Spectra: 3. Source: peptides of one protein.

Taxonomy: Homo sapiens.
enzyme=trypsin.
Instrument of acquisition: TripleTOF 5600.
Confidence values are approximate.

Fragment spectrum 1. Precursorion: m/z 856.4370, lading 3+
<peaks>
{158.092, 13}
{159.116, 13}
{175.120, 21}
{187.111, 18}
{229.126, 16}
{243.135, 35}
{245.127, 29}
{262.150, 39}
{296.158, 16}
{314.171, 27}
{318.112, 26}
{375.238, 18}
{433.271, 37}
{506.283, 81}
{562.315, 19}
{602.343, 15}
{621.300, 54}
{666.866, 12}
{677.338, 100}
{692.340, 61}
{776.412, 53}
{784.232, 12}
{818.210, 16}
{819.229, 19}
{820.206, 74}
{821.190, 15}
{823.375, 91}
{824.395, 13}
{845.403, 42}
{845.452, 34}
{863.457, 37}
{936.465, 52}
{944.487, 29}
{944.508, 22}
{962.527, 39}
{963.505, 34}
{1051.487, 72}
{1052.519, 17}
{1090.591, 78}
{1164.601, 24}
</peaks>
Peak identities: b3 = 677.34; y7 = 823.38; y4 = 506.28; y9 = 1051.49; y6 = 692.34; y5 = 621.30; b4 = 776.41; y8 = 936.47; y2 = 262.15; b6 = 962.53; b5 = 863.46; b1 = 433.27; int. LE = 243.14; y2-NH3 = 245.13; int. LEA = 314.17; int. MAD = 318.11; b6-H2O = 944.51; y1 = 175.12; b2 = 562.32; y3 = 375.24; y1-NH3 = 158.09
Sequences that fit:
  [iTRAQ8plex]-QEDVSVQLEALDIMADMLSR - 99%

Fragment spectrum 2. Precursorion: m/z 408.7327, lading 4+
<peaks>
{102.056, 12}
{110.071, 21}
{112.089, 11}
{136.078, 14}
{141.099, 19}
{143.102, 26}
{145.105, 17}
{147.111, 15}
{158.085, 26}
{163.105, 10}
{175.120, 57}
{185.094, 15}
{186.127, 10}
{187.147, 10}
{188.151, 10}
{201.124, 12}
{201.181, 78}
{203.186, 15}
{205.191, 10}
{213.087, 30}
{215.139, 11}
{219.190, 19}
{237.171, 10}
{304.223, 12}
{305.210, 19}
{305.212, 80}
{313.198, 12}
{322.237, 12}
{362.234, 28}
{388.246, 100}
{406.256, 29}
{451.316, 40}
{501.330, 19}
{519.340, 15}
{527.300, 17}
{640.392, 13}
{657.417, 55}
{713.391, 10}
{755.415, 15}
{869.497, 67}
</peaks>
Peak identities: cleaved tag = 305.21; y7 = 869.50; y1 = 175.12; y5 = 657.42; b1 = 406.26; b2-H2O = 501.33; y4-NH3 = 527.30; y6-NH3 = 755.42; b2 = 519.34; y5-NH3 = 640.39; Imm-E = 102.06
Sequences that fit:
  [iTRAQ8plex]-TLEDPDLNVRR - 99%

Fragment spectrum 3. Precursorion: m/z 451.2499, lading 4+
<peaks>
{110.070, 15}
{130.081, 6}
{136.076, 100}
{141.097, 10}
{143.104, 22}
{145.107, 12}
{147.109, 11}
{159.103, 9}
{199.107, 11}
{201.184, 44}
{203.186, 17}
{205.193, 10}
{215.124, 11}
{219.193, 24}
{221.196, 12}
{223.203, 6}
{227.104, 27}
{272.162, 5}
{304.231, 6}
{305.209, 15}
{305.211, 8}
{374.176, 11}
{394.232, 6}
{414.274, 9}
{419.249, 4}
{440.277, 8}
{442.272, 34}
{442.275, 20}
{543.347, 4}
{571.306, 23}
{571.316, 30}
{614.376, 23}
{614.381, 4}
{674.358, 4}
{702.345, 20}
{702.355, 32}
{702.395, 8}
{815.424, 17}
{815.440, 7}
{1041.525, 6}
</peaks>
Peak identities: Imm-Y = 136.08; b1 = 442.27; b3 = 702.36; b2 = 571.32; Imm-H = 110.07; int. EML = 374.18; a1 = 414.27; cleaved tag = 305.21; b4 = 815.44; b6 = 1041.53; y2 = 614.38; a3 = 674.36
Sequences that fit:
  [iTRAQ8plex]-HEMLPEFYK[iTRAQ8plex] - 99%

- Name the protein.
  Cullin-associated NEDD8-dissociated protein 1 (CAND1, Q86VP6).

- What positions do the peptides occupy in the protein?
  QEDVSVQLEALDIMADMLSR (145-164), HEMLPEFYK (365-373), TLEDPDLNVRR (1014-1024).

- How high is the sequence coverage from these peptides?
  3% (40 of 1230 residues).